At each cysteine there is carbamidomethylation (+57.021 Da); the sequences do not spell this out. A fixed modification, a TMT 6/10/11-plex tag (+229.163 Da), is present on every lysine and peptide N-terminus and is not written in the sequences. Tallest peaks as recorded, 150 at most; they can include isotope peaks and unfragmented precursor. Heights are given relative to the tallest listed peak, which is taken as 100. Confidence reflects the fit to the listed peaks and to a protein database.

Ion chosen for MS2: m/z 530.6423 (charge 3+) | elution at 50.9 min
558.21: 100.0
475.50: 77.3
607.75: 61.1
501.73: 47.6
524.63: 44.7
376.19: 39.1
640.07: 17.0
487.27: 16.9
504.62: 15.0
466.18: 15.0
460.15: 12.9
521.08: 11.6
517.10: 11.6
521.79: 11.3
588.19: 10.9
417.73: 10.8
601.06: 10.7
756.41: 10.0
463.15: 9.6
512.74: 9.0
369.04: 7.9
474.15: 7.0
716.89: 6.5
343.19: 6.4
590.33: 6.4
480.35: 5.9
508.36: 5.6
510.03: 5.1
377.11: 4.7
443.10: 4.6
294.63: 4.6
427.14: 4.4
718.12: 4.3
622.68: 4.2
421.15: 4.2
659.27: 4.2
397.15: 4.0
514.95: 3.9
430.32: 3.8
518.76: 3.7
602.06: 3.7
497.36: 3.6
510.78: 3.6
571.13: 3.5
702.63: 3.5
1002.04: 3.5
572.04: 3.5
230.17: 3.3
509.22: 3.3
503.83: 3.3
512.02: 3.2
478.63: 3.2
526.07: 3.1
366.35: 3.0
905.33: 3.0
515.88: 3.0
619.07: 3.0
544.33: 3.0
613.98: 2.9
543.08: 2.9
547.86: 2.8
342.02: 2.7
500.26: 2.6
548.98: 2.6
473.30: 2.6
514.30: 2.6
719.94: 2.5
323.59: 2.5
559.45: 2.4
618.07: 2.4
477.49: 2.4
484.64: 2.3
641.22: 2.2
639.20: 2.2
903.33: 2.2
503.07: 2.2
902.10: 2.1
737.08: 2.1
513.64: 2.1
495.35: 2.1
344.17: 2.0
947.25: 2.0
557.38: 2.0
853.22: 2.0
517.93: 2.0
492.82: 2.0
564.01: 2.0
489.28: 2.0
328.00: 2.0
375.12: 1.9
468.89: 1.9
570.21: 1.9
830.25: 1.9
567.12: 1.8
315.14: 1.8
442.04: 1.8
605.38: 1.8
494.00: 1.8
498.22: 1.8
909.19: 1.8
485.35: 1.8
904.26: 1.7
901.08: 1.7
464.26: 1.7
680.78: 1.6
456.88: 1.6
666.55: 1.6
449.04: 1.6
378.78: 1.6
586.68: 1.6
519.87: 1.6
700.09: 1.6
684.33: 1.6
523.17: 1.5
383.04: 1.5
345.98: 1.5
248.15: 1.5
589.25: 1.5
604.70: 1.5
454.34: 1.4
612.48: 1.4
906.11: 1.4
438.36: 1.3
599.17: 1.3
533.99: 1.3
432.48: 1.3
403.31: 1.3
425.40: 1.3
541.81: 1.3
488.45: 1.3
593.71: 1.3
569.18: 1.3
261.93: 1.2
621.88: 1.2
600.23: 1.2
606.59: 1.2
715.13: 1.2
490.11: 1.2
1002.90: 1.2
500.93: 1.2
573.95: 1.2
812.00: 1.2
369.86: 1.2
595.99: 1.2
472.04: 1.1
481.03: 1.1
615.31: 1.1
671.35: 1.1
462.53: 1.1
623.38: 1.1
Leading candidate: YSCPPPALVK
ID confidence: very strong
PTMs: only the fixed ones; Molecular formula: C68[13C]8H122N14[15N]2O18S; Share of listed intensity explained: 51%; Bonds covered: 6 of 9; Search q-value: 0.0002; Taxon: Mus musculus; Observed mass: 1588.905 Da
Labelled peaks: 376.19 y1+ | 377.11 y1+ isotope | 417.73 b5++ | 466.18 b6++ | 475.50 y7++ or y2+ | 501.73 b7++ | 524.63 precursor-H2O+++ | 558.21 b8++ | 588.19 y3+ | 589.25 y3+ isotope | 607.75 b9++ | 640.07 b3+ | 641.22 b3+ isotope | 756.41 y5+

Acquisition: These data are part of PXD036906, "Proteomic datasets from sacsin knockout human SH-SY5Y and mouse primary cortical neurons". Organism of origin: Mus musculus. The digestion used trypsin. The fragmentation method was CID. Fragments were measured at unit resolution, so match them within 0.5 m/z.